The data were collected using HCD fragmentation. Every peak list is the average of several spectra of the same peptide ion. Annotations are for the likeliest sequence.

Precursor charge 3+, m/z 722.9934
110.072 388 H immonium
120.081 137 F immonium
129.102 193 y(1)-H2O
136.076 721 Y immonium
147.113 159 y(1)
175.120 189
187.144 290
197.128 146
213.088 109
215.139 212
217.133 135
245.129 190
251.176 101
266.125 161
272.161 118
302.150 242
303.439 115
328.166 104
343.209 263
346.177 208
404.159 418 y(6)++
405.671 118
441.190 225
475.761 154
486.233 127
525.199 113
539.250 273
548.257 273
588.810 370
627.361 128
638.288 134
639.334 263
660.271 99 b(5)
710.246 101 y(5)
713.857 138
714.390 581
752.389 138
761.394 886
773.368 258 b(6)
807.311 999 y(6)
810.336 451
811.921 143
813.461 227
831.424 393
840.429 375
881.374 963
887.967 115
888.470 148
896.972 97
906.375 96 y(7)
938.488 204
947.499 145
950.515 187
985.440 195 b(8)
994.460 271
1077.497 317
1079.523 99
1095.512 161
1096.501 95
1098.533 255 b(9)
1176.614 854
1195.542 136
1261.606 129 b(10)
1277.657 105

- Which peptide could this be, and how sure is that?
  VEM(ox)HFLPDIYVPC(cam)DQC(cam)K
ID confidence: 0.99